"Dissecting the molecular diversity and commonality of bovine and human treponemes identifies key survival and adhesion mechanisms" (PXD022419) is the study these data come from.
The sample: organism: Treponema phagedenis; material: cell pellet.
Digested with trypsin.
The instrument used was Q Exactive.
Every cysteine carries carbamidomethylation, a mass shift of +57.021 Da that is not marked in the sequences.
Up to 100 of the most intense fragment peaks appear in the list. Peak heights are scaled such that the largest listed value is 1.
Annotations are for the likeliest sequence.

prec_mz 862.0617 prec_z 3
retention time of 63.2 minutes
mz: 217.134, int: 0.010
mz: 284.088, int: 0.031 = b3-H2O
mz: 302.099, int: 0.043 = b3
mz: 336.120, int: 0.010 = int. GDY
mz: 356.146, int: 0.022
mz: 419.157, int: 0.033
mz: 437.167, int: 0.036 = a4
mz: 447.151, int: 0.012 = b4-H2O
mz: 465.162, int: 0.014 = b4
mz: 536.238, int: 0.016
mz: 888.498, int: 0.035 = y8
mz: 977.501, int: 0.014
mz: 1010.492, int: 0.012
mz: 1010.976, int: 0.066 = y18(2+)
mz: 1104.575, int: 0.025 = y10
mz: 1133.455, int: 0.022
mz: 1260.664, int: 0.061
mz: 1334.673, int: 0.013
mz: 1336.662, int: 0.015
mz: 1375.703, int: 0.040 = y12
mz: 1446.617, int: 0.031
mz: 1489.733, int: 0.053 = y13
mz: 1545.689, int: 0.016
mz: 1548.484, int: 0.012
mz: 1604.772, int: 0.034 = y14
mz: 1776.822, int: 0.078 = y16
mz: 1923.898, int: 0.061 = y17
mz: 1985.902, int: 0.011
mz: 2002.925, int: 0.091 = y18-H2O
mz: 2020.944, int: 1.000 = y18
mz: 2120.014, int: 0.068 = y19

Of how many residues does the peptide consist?
Residues: 23.

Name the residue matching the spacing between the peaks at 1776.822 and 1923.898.
The gap equals 147.076 and corresponds to phenylalanine (F), which has a residue mass of 147.068.

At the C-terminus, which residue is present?
Arginine [R].

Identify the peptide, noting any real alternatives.
EGDYVPFGN[Deamidated]DNDRTDELAVMVAR
Match probability: 85%
Runners-up: EGDYVPFGNDN[Deamidated]DRTDELAVMVAR 10%
Localization is not certain.

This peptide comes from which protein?
Formate acetyltransferase (pflB, A0AAE6IX37, Treponema phagedenis), residues 551 to 573.